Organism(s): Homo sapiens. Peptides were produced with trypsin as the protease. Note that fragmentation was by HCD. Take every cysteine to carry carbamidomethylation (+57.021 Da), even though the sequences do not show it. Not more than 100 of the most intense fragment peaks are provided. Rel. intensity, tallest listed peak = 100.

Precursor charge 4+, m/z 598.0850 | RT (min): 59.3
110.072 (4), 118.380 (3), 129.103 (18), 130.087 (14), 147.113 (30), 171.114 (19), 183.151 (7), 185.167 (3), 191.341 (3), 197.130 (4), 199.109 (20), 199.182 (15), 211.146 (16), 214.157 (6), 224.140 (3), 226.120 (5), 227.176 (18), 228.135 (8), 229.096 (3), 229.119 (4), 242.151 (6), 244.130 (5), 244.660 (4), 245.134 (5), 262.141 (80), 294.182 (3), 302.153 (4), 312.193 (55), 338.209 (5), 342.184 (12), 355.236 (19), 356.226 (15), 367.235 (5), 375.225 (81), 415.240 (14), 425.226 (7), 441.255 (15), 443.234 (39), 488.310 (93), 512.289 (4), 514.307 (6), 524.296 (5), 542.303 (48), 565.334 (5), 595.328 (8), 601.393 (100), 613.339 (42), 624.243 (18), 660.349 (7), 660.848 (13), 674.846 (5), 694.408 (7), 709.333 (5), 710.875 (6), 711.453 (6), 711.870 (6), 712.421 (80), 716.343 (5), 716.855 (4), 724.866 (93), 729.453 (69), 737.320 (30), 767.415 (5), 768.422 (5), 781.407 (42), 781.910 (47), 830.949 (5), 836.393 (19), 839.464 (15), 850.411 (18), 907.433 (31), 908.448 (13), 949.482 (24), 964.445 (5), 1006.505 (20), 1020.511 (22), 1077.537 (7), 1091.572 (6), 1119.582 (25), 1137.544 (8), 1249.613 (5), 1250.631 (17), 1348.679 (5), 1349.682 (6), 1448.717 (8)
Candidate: TPLMVAVLNNHEELVQLLLDK (very high, 99%)
Modifications: none
Elemental formula: C107H181N27O32S
Monoisotopic mass: 2388.3087 Da
Bond coverage: 15 of 20
From protein: Fibronectin type 3 and ankyrin repeat domains protein 1 (FANK1, Q8TC84)
Position in protein: 280-300
Stretches of unproven order: T1-P2, L8-E12
Peak assignments:
* 601.393 = y5
* 488.310 = y4
* 724.866 = b13++
* 375.225 = y3
* 712.421 = y6-NH3
* 262.141 = y2
* 729.453 = y6
* 312.193 = b3
* 542.303 = b5
* 781.910 = b14++ M+1
* 781.407 = b14++
* 613.339 = b6
* 443.234 = b4
* 147.113 = y1
* 199.109 = b2
* 171.114 = a2
* 355.236 = internal-QLL
* 129.103 = y1-H2O
* 227.176 = internal-LL
* 211.146 = internal-PL
* 441.255 = internal-PLMV
* 356.226 = y6-H2O++
* 839.464 = y14++
* 199.182 = internal-LL-CO
* 130.087 = y1-NH3
* 415.240 = a4
* 342.184 = internal-PLM
* 595.328 = b6-H2O
* 228.135 = internal-LN
* 1448.717 = b13
* 660.349 = b12++
* 425.226 = b4-H2O
* 183.151 = internal-PL-CO
* 242.151 = internal-QL
* 514.307 = a5
* 214.157 = internal-QL-CO
* 245.134 = internal-LM
* 244.130 = y2-H2O
* 524.296 = b5-H2O
* 830.949 = b15++
* 244.660 = y4++
* 512.289 = internal-PLMVA
* 229.119 = internal-LD
* 302.153 = internal-MVA
* 110.072 = imm. H
* 294.182 = b3-H2O
* 229.096 = internal-NN